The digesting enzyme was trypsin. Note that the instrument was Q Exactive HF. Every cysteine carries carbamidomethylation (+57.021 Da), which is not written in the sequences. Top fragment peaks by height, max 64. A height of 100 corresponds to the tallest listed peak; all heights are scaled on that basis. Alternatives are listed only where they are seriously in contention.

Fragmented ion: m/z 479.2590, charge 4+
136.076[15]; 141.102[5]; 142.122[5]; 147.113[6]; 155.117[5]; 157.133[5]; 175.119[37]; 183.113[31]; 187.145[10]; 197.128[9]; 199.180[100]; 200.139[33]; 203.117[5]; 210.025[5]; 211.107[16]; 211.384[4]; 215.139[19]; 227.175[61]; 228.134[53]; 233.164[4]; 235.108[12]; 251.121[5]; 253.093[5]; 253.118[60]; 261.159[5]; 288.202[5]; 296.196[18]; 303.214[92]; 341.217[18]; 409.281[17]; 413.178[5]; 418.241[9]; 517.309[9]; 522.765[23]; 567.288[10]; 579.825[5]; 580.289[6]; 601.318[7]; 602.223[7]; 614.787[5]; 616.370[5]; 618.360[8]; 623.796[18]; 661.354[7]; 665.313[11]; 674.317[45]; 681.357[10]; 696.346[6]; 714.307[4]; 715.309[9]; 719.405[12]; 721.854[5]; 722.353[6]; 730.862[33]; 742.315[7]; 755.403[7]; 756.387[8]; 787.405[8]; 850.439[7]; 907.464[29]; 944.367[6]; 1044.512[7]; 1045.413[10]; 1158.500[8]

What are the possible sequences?
LNLIITSDHGMTTVDKR
P(correct): 99%

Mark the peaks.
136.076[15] [?]; 141.102[5] [?]; 142.122[5] [?]; 147.113[6] [?]; 155.117[5] [?]; 157.133[5] [?]; 175.119[37] [y1]; 183.113[31] [?]; 187.145[10] [internal-IT-CO]; 197.128[9] [internal-IT-H2O]; 199.180[100] [internal-LI-CO]; 200.139[33] [a2]; 203.117[5] [?]; 210.025[5] [?]; 211.107[16] [b2-NH3]; 211.384[4] [?]; 215.139[19] [internal-IT]; 227.175[61] [internal-LI]; 228.134[53] [b2]; 233.164[4] [?]; 235.108[12] [?]; 251.121[5] [?]; 253.093[5] [internal-DH]; 253.118[60] [?]; 261.159[5] [?]; 288.202[5] [?]; 296.196[18] [?]; 303.214[92] [y2]; 341.217[18] [b3]; 409.281[17] [?]; 413.178[5] [?]; 418.241[9] [y3]; 517.309[9] [y4]; 522.765[23] [y9²⁺]; 567.288[10] [?]; 579.825[5] [?]; 580.289[6] [?]; 601.318[7] [?]; 602.223[7] [?]; 614.787[5] [y11-H2O²⁺]; 616.370[5] [?]; 618.360[8] [y5]; 623.796[18] [y11²⁺]; 661.354[7] [?]; 665.313[11] [y12-H2O²⁺]; 674.317[45] [y12²⁺]; 681.357[10] [?]; 696.346[6] [?]; 714.307[4] [?]; 715.309[9] [?]; 719.405[12] [y6]; 721.854[5] [y13-H2O²⁺]; 722.353[6] [y13-NH3²⁺]; 730.862[33] [y13²⁺]; 742.315[7] [?]; 755.403[7] [?]; 756.387[8] [?]; 787.405[8] [y14²⁺]; 850.439[7] [y7]; 907.464[29] [y8]; 944.367[6] [?]; 1044.512[7] [y9]; 1045.413[10] [?]; 1158.500[8] [?]